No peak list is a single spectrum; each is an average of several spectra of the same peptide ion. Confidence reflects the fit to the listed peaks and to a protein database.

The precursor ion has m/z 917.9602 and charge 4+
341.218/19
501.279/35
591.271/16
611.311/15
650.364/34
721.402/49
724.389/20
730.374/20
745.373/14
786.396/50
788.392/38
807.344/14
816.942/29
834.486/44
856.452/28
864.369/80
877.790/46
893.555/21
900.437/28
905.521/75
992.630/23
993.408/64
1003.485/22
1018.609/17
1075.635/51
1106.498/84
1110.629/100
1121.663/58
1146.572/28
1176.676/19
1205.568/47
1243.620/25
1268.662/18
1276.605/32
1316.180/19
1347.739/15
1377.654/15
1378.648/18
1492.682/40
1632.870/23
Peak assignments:
  341.22 internal NLL
  591.27 y5
  807.34 y7
  864.37 y8
  993.41 y9
  1106.50 y10
  1146.57 b10
  1205.57 y11
  1276.61 y12
  1377.65 y13
  1378.65 y13+i
  1492.68 y14
ID: VLHSAWLN[Deamidated]SHYQTGLKNLLDTAVLEGTDEESAR (medium) or VLHSAWLNSHYQTGLKN[Deamidated]LLDTAVLEGTDEESAR (very low)
Source protein: Magnesium-transporting ATPase, P-type 1 (mgtA, P0ABB8)
Residues: 399-431
Species: Escherichia coli

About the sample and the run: The sample material stems from Escherichia coli. Acquired with HCD fragmentation.